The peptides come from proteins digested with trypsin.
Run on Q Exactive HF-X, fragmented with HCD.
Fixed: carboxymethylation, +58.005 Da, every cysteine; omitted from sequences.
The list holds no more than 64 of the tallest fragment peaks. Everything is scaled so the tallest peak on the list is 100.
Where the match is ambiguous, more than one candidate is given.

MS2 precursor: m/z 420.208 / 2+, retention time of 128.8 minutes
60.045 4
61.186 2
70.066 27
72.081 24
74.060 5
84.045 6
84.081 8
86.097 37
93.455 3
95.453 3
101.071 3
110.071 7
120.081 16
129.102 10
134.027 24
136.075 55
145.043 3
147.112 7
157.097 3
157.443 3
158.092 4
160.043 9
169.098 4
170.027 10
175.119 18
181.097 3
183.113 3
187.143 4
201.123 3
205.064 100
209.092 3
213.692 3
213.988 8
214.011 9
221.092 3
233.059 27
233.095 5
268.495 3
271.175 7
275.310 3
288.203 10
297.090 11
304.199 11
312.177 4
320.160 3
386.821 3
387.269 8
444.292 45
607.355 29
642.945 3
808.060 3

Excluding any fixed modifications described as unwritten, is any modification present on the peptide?
No, none.

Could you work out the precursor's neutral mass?
With 1.00728 as the proton mass, (m/z − 1.00728) × 2 = 838.401 Da.

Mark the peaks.
ion	m/z
a2	205.06
imm(Y)	136.08
y4	444.29
imm(L/I)	86.10
y5	607.36
b2	233.06
imm(V)	72.08
y1	175.12
y2	288.20
internal-GV-CO	129.10
y3	387.27
y2-NH3	271.18
y1-NH3	158.09
internal-YGV	320.16
internal-YG	221.09
internal-GV	157.10

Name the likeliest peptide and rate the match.
- ACYGVLR (prob. 0.99)